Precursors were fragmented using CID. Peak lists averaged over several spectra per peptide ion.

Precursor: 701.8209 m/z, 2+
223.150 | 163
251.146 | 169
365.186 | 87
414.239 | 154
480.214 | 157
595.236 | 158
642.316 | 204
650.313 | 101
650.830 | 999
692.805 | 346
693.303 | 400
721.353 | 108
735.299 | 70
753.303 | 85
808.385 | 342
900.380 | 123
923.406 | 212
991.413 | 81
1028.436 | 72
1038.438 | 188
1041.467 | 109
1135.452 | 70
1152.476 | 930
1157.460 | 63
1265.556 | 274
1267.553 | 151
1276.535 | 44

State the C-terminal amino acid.
Arginine (R).

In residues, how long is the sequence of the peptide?
A total of 12 residues.

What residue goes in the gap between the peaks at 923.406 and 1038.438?
Subtraction gives 115.032, which matches the residue mass of aspartate (D) (115.027).

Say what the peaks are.
650.313 -> y5, 721.353 -> y6 +A, 808.385 -> y7 +S, 923.406 -> y8 +D, 1038.438 -> y9 +D, 1152.476 -> y10 +N, 1265.556 -> y11 +L, 251.146 -> b2 +HL, 365.186 -> b3 +N, 480.214 -> b4 +D, 595.236 -> b5 +D, 753.303 -> b7 +SA, 900.380 -> b8 +F, 1028.436 -> b9 +Q, 1157.460 -> b10 +E, 1135.452 -> y10-NH3, 735.299 -> b7-H2O, 223.150 -> a2, 692.805 -> precursor-H2O^2, 693.303 -> precursor-NH3^2

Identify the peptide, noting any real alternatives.
1. HLNDDSAFQEAR (firm)